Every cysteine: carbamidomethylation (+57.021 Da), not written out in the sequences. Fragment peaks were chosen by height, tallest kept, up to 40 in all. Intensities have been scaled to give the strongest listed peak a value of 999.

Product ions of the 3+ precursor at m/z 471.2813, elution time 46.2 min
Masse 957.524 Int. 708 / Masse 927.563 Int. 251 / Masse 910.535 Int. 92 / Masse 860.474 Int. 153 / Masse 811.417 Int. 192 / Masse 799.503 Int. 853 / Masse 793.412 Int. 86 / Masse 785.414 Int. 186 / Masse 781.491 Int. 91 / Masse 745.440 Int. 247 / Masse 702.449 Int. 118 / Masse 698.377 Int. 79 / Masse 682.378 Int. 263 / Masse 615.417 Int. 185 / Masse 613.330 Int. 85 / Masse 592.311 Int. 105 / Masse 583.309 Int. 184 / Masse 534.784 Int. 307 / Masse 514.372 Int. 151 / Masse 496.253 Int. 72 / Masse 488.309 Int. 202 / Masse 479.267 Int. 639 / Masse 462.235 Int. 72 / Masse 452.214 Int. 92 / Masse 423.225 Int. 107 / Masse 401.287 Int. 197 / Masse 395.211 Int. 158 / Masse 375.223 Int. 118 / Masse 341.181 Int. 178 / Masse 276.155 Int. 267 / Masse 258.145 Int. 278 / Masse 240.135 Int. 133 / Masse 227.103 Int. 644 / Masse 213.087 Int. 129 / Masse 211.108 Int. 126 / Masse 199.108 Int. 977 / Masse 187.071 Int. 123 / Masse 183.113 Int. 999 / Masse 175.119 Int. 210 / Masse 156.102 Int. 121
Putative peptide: VGEAKQPSTILLR - 99%
Mods: none | Molecular formula: C62H110N18O19 | Intensity explained: 25% | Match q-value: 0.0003 | Protein match: coagulation factor Xa (f10, A0A1S3MXE9) | Location: 369-381 | Organism: Salmo salar | Neutral mass: 1410.822 Da | Residues whose order the peaks leave open: V1-K5
Identified fragments:
| m/z | ion |
|---|---|
| 175.119 | y1 |
| 401.287 | y3 |
| 514.372 | y4 |
| 615.417 | y5 |
| 702.449 | y6 |
| 799.503 | y7 |
| 927.563 | y8 |
| 613.330 | b6 |
| 781.491 | y7-H2O |
| 910.535 | y8-NH3 |
| 258.145 | a3 |

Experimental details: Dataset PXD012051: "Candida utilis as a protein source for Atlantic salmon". Sample organism: Salmo salar. Sample conditions: material: blood plasma. The proteins had been digested by trypsin. Measured on Q Exactive.